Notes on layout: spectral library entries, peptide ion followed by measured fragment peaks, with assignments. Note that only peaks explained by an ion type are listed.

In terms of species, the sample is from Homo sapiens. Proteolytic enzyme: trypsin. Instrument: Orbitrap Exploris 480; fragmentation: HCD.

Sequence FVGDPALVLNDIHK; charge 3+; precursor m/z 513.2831
120.0808 999 immonium F
129.1022 41 y1-H2O
130.0863 29 y1-NH3
141.1022 67 PA-CO internal
147.1129 65 y1
169.0972 177 PA internal
185.1649 109 LV-CO internal
213.1598 53 LV internal
219.1492 836 a2
247.1441 158 b2
251.1501 26 IH internal
266.1609 40 y2-H2O
270.1085 52 GDP internal
272.1241 21 VGD internal
282.1812 181 PAL internal
284.1241 34 DPA internal
284.1717 167 y2
341.1457 121 GDPA internal
343.1613 18 LND internal
370.2086 24 y6²⁺
381.2497 83 PALV internal
397.2556 57 y3
419.1927 55 b4
419.7429 21 y7²⁺
476.2848 28 y8²⁺
494.3333 18 PALVL internal
516.2448 24 b5
560.3297 392 y10²⁺
587.2823 135 b6
626.3258 208 y5
646.3539 103 y12²⁺
700.3665 133 b7
721.4013 17 y6-H2O
739.4095 470 y6
799.4348 29 b8
820.4670 20 y7-H2O
838.4778 397 y7
933.5546 18 y8-H2O
951.5622 188 y8
1022.5987 79 y9
1119.6501 39 y10
Assignment confidence: 0.99

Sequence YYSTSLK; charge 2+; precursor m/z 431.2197
129.1022 171 y1-H2O
130.0862 134 y1-NH3
136.0757 999 immonium Y
147.1129 200 y1
260.1968 65 y2
299.1390 357 a2
327.1342 34 b2
347.2291 51 y3
448.2769 37 y4
535.3086 617 y5
698.3713 263 y6
Assignment confidence: 0.99

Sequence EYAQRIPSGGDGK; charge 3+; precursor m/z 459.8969
129.1022 343 y1-H2O
130.0862 170 y1-NH3
136.0757 403 immonium Y
147.1128 203 y1
186.1238 77 y2-H2O
204.1340 518 y2
265.1182 493 a2
275.1024 120 b2-H2O
285.1670 167 QR internal
293.1130 97 b2
309.1482 269 y7²⁺
315.6535 400 b5-H2O²⁺
346.1396 195 b3-H2O
356.2042 161 AQR internal
414.1622 220 PSGGD internal
433.2038 235 y5
434.7358 86 y9-H2O²⁺
443.7409 233 y9²⁺
498.7669 122 y10-H2O²⁺
499.2596 121 y10-NH3²⁺
502.2226 70 y6-H2O
507.7703 300 y10²⁺
520.2361 429 y6
534.2833 123 y11-H2O²⁺
543.2897 731 y11²⁺
617.2887 999 y7
630.2996 701 b5-H2O
743.3835 142 b6-H2O
Assignment confidence: 0.99